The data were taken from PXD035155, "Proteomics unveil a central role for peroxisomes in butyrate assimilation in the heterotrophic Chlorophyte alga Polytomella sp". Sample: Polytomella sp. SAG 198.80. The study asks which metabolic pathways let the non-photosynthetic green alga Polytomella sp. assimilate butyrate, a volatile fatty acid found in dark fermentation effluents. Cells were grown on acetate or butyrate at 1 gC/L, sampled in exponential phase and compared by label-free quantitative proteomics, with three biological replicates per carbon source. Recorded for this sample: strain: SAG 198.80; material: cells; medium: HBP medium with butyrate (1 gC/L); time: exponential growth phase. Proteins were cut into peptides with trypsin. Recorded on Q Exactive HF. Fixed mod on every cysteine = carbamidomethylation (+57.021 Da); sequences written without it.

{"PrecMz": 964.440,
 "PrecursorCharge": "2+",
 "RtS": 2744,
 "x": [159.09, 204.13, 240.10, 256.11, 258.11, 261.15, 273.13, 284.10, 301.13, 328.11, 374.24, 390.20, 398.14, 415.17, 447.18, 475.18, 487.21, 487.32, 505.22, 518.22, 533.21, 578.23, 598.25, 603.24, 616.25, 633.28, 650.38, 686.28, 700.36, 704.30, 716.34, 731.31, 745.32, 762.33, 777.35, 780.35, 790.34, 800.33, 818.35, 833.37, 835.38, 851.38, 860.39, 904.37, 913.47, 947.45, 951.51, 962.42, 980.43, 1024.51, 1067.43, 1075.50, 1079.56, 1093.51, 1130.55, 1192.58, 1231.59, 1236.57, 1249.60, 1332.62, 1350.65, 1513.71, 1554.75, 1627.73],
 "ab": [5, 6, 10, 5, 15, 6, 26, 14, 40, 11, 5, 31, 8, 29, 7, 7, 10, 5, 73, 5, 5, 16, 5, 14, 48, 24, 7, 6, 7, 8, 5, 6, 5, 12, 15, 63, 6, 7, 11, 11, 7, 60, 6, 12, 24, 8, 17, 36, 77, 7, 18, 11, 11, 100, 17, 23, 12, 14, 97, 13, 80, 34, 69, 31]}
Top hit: NWNYTGVIEAFQN[+0.9840]GEGK
Certainty: 0.99
Modifications: deamidation on N13; Calculated mass: 1926.8748 Da; Bonds covered: 13 of 16; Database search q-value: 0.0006; Residues whose order the peaks leave open: N1-W2, G14-E15, G16-K17
Marked peaks:
159.09,W immonium
204.13,y(2)
273.13,a(2)
284.10,b(2)-NH3
301.13,b(2)
390.20,y(4)
398.14,b(3)-NH3
415.17,b(3)
487.21,y(5)-H2O
505.22,y(5)
578.23,b(4)
616.25,y(6)-NH3
633.28,y(6)
762.33,y(7)-H2O
780.35,y(7)
818.35,b(7)-NH3
833.37,y(8)-H2O
835.38,b(7)
851.38,y(8)
962.42,y(9)-H2O
980.43,y(9)
1075.50,y(10)-H2O
1093.51,y(10)
1192.58,y(11)
1231.59,y(12)-H2O
1249.60,y(12)
1332.62,y(13)-H2O
1350.65,y(13)
1513.71,y(14)
1627.73,y(15)